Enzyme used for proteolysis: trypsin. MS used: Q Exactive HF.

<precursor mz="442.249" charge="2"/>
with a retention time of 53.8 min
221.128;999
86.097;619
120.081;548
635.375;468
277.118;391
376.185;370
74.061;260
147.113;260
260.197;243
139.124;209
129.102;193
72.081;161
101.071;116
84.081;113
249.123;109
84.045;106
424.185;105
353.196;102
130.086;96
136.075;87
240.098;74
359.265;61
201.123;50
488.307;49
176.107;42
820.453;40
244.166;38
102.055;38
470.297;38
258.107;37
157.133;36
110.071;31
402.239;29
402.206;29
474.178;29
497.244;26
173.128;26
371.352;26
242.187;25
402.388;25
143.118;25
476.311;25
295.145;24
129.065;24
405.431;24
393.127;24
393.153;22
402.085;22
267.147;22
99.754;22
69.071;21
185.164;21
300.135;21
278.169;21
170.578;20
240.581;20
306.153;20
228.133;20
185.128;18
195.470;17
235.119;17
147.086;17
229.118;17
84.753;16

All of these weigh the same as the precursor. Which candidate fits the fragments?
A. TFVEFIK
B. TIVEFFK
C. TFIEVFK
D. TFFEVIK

D; TFFEVIK. The matched b and y ions number 4 for A, 1 for B, 3 for C and 6 for D.

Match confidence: 0.99
Annotated peaks:
Imm-V	72.081
a1	74.061
Imm-E-H2O	84.045
Imm-K-NH3	84.081
Imm-L/I	86.097
Imm-E	102.055
Imm-F	120.081
y1-H2O	129.102
y1-NH3	130.086
y1	147.113
int EV-CO	201.123
a2	221.128
int EV	229.118
y2-H2O	242.187
b2	249.123
y2	260.197
int FF-CO	267.147
int FE	277.118
int FF	295.145
y3	359.265
int FEV	376.185
int FFE	424.185
y4-H2O	470.297
y4	488.307
y5	635.375